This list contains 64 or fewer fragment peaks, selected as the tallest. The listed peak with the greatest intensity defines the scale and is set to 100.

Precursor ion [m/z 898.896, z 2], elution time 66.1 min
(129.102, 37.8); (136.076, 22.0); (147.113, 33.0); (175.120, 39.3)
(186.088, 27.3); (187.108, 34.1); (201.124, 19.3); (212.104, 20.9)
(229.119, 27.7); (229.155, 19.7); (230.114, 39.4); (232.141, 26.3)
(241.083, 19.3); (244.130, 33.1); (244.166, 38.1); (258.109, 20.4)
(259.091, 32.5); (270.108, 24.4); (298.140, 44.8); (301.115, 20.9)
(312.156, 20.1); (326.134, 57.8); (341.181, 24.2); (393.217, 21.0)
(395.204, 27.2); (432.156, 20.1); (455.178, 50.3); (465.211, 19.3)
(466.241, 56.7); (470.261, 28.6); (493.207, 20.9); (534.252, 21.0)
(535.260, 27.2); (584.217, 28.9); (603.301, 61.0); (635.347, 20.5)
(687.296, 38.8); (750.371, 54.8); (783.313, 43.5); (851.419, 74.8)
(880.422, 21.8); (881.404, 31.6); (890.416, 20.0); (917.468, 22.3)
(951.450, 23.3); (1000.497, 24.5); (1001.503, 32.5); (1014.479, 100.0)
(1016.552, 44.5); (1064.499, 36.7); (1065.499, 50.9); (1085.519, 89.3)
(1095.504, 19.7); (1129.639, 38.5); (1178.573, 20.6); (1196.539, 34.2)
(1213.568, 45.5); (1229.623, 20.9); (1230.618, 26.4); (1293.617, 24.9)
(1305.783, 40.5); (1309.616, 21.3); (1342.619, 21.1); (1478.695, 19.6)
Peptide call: (-17.03)-QDVEEQAYTFHAYGR, almost certain, 99%
Modified residues: cyclisation to pyroglutamate on the N-terminus
Molecular formula: C80H109N21O27
Monoisotopic mass: 1795.7802 Da
Matched intensity: 50%
Bonds covered: 12 of 14
Protein match: Synaptobrevin homolog YKT6 (YKT6, A0ABP0DYC0)
Position in protein: 59-73
Order not shown by the fragments: Q1-V3
Peak labels:
(129.102, 37.8) ?; (136.076, 22.0) imm Y; (147.113, 33.0) ?; (175.120, 39.3) y1+
(186.088, 27.3) ?; (187.108, 34.1) ?; (201.124, 19.3) int VE-CO; (212.104, 20.9) ?
(229.119, 27.7) int VE; (229.155, 19.7) ?; (230.114, 39.4) int EQ-CO; (232.141, 26.3) y2+
(241.083, 19.3) int EE-H2O; (244.130, 33.1) ?; (244.166, 38.1) ?; (258.109, 20.4) int EQ
(259.091, 32.5) int EE; (270.108, 24.4) ?; (298.140, 44.8) a3+; (301.115, 20.9) ?
(312.156, 20.1) ?; (326.134, 57.8) b3+; (341.181, 24.2) ?; (393.217, 21.0) ?
(395.204, 27.2) y3+; (432.156, 20.1) ?; (455.178, 50.3) b4+; (465.211, 19.3) ?
(466.241, 56.7) y4+; (470.261, 28.6) ?; (493.207, 20.9) ?; (534.252, 21.0) y9-H2O++
(535.260, 27.2) ?; (584.217, 28.9) b5+; (603.301, 61.0) y5+; (635.347, 20.5) ?
(687.296, 38.8) ?; (750.371, 54.8) y6+; (783.313, 43.5) b7+; (851.419, 74.8) y7+
(880.422, 21.8) ?; (881.404, 31.6) ?; (890.416, 20.0) ?; (917.468, 22.3) ?
(951.450, 23.3) ?; (1000.497, 24.5) ?; (1001.503, 32.5) ?; (1014.479, 100.0) y8+
(1016.552, 44.5) ?; (1064.499, 36.7) ?; (1065.499, 50.9) ?; (1085.519, 89.3) y9+
(1095.504, 19.7) ?; (1129.639, 38.5) ?; (1178.573, 20.6) ?; (1196.539, 34.2) y10-NH3+
(1213.568, 45.5) y10+; (1229.623, 20.9) ?; (1230.618, 26.4) ?; (1293.617, 24.9) ?
(1305.783, 40.5) ?; (1309.616, 21.3) ?; (1342.619, 21.1) y11+; (1478.695, 19.6) ?

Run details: Species of origin: Sporothrix sp. Extracellular vesicles were isolated from two sporotrichosis agents, Sporothrix brasiliensis and Sporothrix schenckii, grown on solid medium, and their protein cargo was characterised by label-free proteomics to find shared and species-specific components. Three biological replicates per species were run, mostly in technical duplicate. Proteins were cut into peptides with trypsin. MS instrument: Orbitrap Exploris 480 | fragmentation: HCD.